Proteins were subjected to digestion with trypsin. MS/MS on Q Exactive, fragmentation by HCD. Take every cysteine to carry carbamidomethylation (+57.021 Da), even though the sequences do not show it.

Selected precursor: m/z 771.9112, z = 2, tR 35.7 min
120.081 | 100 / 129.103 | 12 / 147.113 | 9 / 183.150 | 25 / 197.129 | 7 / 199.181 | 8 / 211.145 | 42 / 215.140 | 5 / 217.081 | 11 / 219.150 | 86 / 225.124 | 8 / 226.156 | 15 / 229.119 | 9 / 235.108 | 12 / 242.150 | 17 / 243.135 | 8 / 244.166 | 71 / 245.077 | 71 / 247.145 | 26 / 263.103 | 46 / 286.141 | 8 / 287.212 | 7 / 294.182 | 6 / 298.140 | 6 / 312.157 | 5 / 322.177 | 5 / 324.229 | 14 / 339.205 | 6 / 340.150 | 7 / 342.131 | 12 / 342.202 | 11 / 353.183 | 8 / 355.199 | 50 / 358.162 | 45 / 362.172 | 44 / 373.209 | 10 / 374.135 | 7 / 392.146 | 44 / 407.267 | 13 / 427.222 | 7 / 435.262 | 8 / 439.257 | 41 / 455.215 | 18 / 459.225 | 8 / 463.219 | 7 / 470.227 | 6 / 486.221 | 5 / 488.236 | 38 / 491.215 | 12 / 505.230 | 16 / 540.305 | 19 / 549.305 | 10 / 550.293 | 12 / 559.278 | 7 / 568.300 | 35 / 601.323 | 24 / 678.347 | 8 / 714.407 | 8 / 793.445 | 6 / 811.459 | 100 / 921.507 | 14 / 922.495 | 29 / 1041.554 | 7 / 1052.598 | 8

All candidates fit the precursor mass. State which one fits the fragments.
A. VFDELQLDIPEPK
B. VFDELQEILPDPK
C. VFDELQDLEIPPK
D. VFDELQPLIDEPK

Best fit: D
b and y ions that find a matching peak: 8 for A, 7 for B, 7 for C and 11 for D.

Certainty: very high
Fragment ions:
* 120.081 = imm F
* 811.459 = y7
* 219.150 = a2
* 245.077 = int. DE
* 244.166 = y2
* 355.199 = y3-H2O
* 263.103 = int. FD
* 358.162 = int. DEL
* 362.172 = b3
* 392.146 = int. FDE
* 211.145 = int. PL
* 439.257 = int. PLID
* 488.236 = y4
* 568.300 = int. PLIDE
* 922.495 = y8-NH3
* 247.145 = b2
* 183.150 = int. PL-CO
* 601.323 = y5
* 455.215 = int. IDEP
* 242.150 = int. LQ
* 505.230 = int. FDEL
* 226.156 = y2-H2O
* 921.507 = y8-H2O
* 324.229 = int. PLI
* 342.131 = int. DEP
* 491.215 = b4
* 129.103 = y1-H2O
* 235.108 = int. FD-CO
* 217.081 = int. DE-CO
* 342.202 = int. LID
* 373.209 = y3
* 147.113 = y1
* 229.119 = int. ID
* 243.135 = int. EL
* 1052.598 = y9
* 225.124 = int. EL-H2O
* 714.407 = y6
* 463.219 = a4
* 340.150 = int. DEL-H2O
* 374.135 = int. FDE-H2O
* 793.445 = y7-H2O
* 339.205 = int. LQP
* 470.227 = y4-H2O
* 215.140 = int. EL-CO
* 486.221 = int. DELQ